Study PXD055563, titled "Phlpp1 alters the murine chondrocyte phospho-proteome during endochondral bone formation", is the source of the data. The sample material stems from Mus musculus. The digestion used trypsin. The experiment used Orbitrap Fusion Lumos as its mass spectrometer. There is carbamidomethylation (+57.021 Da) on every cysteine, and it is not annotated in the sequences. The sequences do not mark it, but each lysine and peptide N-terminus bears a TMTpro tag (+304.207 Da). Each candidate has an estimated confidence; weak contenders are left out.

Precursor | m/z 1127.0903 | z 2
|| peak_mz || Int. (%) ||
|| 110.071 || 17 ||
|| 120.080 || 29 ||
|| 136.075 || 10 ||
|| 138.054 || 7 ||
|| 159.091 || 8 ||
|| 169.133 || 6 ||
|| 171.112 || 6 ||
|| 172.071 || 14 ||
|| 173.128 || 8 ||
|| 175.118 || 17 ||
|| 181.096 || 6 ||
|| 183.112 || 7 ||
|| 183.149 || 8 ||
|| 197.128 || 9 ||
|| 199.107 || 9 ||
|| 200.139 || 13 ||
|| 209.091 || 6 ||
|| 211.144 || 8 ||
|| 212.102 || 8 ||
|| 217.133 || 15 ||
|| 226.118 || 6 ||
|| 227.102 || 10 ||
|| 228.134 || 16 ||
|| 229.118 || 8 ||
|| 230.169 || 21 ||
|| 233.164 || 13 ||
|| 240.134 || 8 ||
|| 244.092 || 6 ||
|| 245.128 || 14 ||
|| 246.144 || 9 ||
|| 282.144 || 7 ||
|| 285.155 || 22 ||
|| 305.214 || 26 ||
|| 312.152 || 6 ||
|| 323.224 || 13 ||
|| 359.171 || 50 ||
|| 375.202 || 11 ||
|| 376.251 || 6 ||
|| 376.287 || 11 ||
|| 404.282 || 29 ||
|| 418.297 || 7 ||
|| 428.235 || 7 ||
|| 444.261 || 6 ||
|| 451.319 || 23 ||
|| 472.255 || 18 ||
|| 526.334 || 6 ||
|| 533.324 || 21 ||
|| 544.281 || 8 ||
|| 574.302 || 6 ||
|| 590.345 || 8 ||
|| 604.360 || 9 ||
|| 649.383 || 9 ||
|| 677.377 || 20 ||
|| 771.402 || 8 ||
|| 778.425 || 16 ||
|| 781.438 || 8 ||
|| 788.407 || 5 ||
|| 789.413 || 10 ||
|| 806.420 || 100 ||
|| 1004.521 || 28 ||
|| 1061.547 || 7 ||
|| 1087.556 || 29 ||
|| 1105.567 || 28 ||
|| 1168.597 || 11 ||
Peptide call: VEGSEPTTPFNLFIGNLN
Certainty: 90%
Elemental formula: C96[13C]7H158N22[15N]2O32
Theoretical neutral mass: 2252.1650 Da
Precursor mass error: +0.5 ppm
Cleavages seen: 8 of 17
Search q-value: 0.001
Organism: Mus musculus
Termini: one end was not made by the enzyme
Stretches of unproven order: P6-T7, P9-N16, L17-N18
Labelled peaks:
246.144 → y2
404.282 → b1
533.324 → b2
590.345 → b3
677.377 → b4
806.420 → b5
1004.521 → b7
1105.567 → b8
228.134 → y2-H2O
229.118 → y2-NH3
788.407 → b5-H2O
1087.556 → b8-H2O
376.287 → a1
649.383 → a4
778.425 → a5
285.155 → IGN internal
359.171 → PFN internal
375.202 → FNL internal
472.255 → PFNL internal
120.080 → Imm-F
305.214 → intact tag